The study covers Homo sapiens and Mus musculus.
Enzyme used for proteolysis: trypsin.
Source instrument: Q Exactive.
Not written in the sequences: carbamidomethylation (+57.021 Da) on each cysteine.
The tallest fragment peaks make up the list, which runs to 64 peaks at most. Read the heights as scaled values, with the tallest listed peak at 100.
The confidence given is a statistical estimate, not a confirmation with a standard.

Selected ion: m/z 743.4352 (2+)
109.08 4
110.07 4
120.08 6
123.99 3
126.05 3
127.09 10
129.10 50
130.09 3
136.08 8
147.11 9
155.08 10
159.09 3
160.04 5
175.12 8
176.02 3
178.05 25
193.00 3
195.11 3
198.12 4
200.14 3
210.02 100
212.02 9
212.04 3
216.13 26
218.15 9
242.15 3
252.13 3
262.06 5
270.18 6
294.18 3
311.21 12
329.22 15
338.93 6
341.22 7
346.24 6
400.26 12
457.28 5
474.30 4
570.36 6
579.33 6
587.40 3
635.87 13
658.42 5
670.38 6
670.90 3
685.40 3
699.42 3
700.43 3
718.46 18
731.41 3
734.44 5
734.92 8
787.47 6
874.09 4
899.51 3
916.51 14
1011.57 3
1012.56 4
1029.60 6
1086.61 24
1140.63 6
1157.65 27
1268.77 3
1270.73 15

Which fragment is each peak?
* 129.10 = y1-H2O
* 130.09 = y1-NH3
* 147.11 = y1
* 198.12 = b2-H2O
* 200.14 = y2-H2O
* 216.13 = b2
* 218.15 = y2
* 242.15 = LQ internal
* 311.21 = b3-H2O
* 329.22 = b3
* 346.24 = y3
* 400.26 = b4
* 457.28 = b5
* 474.30 = y4
* 570.36 = b6
* 579.33 = y11++
* 635.87 = y12++
* 658.42 = y6
* 670.38 = b13++
* 734.92 = precursor-NH3++
* 787.47 = y7
* 916.51 = y8
* 1011.57 = y9-H2O
* 1012.56 = b10
* 1029.60 = y9
* 1086.61 = y10
* 1140.63 = b11
* 1157.65 = y11
* 1270.73 = y12

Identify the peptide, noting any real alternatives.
{"SKLAGLEEALQKAK": "99%"}

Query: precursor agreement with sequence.
m/z calculated: 743.4354. Resulting error: -0.3 ppm.

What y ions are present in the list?
y1, y2, y3, y4, y6, y7, y8, y9, y10, y11 and y12.

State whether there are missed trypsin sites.
Yes, 2; the enzyme did not cut after K2 and K12.